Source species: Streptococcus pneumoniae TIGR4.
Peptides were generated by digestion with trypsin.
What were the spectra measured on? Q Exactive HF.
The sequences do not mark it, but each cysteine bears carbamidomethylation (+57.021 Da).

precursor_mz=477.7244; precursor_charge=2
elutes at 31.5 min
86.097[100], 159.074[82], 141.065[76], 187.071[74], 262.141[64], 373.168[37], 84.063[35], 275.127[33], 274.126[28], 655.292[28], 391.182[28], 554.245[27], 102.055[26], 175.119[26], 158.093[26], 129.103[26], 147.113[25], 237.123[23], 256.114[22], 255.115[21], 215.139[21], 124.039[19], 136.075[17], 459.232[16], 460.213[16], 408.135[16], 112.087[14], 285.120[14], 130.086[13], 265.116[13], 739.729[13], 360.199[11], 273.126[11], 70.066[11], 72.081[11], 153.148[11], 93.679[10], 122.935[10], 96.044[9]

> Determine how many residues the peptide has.
It contains 8 residues.

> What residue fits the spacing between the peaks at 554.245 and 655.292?
Delta = 101.047; match: threonine (T) (residue mass 101.048).

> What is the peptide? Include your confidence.
  GELTYEDK - 99%

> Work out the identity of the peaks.
86.10 = imm(L/I) | 102.06 = imm(E) | 129.10 = y(1)-H2O | 130.09 = y(1)-NH3 | 136.08 = imm(Y) | 147.11 = y(1) | 159.07 = a(2) | 187.07 = b(2) | 215.14 = internal LT | 237.12 = internal TY-CO | 262.14 = y(2) | 265.12 = internal TY | 373.17 = y(3)-H2O | 391.18 = y(3) | 554.25 = y(4) | 655.29 = y(5)

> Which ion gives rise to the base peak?
m/z 86.097 represents imm(L/I), namely the immonium ion of leucine or isoleucine.

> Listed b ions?
b2.

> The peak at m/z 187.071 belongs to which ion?
For m/z 187.071, the assignment is b(2): the first 2 residues (GE), charge 1+.